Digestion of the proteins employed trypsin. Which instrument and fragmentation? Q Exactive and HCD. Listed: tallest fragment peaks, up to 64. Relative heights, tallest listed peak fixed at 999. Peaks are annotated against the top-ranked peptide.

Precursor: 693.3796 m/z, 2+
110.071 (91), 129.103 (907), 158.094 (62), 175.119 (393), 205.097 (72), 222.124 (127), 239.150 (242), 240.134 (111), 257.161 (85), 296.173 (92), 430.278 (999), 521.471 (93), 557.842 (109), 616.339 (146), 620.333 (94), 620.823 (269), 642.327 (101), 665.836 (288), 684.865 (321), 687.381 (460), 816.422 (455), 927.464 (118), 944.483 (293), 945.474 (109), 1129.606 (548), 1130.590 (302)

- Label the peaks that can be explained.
  y1-NH3 (158.094) | y1 (175.119) | b2-H2O (239.150) | b2-NH3 (240.134) | b2 (257.161) | b3-H2O (296.173) | y4 (430.278) | y6 (616.339) | y12-H2O^2+ (620.333) | y12-NH3^2+ (620.823) | precursor-NH3^2+ (684.865) | y7 (687.381) | y8 (816.422) | y9 (944.483) | y11 (1129.606)

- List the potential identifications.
  KQGKQEAADAALR
How sure: 99%

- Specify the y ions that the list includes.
  y1, y4, y6, y7, y8, y9 and y11.

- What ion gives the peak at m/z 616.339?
  What appears at m/z 616.339 is y6, namely the last 6 residues (ADAALR), charge 1+.